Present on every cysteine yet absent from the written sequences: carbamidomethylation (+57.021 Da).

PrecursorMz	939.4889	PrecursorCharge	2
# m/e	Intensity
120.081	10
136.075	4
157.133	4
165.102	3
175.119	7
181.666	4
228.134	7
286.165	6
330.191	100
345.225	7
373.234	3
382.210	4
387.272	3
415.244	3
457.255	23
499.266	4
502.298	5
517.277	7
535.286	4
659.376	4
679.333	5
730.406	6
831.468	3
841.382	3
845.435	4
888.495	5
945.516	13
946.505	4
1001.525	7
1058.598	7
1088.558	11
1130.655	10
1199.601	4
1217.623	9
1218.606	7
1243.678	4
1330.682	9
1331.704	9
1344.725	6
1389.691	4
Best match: FADSITNALGGPGIELFR
Match confidence: 90%
Calculated monoisotopic mass: 1876.9683 Da | Error: -2.7 ppm | Intensity explained: 16% | Bond coverage: 7 of 17 | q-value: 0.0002 | Organism: Mycobacterium tuberculosis | Residues whose order the peaks leave open: F1-I5, N7-A8, P12-F17
Labelled peaks:
- Imm-F, 120.081
- y1+, 175.119
- y7+, 831.468
- y8+, 888.495
- y9+, 945.516
- y10+, 1058.598
- y12+, 1243.678
- y13+, 1344.725
Looks chimeric with: AIQSFLESGVDLDDVLR/2 at m/z 938.99, with y3+ 387.272, y4+ 502.298, y6+ 730.406, y7+ 845.435, y9+ 1001.525, y10+ 1088.558, y12+ 1330.682

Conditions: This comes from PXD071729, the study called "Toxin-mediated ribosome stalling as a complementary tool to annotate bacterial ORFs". The sample derives from Mycobacterium tuberculosis H37Rv. Cleaved with trypsin. The measurements were made on Orbitrap Eclipse.